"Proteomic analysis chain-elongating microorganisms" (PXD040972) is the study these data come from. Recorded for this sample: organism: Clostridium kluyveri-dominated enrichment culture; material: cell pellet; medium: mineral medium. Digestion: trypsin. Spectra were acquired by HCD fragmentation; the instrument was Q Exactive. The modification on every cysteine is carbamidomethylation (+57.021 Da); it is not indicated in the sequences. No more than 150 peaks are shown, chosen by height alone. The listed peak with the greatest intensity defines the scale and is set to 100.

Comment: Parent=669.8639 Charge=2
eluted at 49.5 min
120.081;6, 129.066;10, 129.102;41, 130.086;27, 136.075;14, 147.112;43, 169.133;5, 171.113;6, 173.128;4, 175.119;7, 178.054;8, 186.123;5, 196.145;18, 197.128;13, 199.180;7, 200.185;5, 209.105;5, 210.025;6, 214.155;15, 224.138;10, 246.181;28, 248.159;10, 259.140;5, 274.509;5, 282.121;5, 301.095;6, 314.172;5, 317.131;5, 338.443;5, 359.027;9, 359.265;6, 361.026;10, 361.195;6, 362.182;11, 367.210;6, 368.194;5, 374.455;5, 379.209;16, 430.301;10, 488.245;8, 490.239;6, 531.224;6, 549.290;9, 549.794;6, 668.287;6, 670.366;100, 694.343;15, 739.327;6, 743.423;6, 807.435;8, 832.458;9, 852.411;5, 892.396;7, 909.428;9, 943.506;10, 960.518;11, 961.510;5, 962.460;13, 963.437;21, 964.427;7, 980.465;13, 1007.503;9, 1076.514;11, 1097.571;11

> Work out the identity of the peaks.
y1 (147.112), y2 (246.181), y3 (359.265), y4 (430.301), y7 (832.458), y8 (960.518), y9 (1097.571), y9^2+ (549.290), b3 (379.209), b7 (909.428), b8 (980.465), y1-H2O (129.102), y1-NH3 (130.086), b2-H2O (224.138), b3-H2O (361.195), b3-NH3 (362.182), b4-NH3 (490.239), b7-NH3 (892.396), b8-H2O (962.460), b8-NH3 (963.437), b9-NH3 (1076.514), a2 (214.155), int. IEA (314.172), int. QCIE (531.224), y9^2+ M+1 (549.794)

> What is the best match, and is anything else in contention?
QIHQCIEALVK
ID confidence: high, 99%

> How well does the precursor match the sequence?
theoretical_mz=669.8636; error=+0.5 ppm.